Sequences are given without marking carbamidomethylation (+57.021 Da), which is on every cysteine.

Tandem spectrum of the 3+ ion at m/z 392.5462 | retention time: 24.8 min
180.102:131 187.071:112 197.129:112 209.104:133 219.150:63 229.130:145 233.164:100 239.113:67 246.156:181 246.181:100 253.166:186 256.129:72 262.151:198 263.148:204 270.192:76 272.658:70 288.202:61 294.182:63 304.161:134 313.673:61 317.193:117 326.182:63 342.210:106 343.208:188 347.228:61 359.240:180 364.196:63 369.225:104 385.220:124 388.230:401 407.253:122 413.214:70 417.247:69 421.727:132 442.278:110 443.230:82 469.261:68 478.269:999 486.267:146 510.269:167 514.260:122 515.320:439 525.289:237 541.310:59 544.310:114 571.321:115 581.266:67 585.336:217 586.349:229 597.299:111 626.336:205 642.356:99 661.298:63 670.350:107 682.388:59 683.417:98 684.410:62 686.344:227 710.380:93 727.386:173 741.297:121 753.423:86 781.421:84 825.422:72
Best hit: GVLRDEM[+15.9949]LAR, probable, 90%
PTMs: oxidation on M7; Elemental formula: C48H86N16O16S; Intensity explained: 30%; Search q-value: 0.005; Source protein: Uncharacterized protein (LMXM_30_1680, E9B1W8); Position in protein: 156-165; Stretches of unproven order: G1-V2, L3-D5, A9-R10
Fragment annotation: 229.130 [y2-NH3], 246.156 [y2], 262.151 [b5-H2O++], 342.210 [y3-NH3], 359.240 [y3], 442.278 [y4-CH4SO], 478.269 [y8-CH4SO++], 510.269 [y8++], 541.310 [b5], 571.321 [y5-CH4SO], 642.356 [a6], 670.350 [b6], 686.344 [y6-CH4SO]

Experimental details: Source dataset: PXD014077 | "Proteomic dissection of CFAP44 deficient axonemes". Sample origin: Leishmania mexicana MHOM/GT/2001/U1103. enzyme=trypsin. Precursors were fragmented using HCD; instrument: Q Exactive.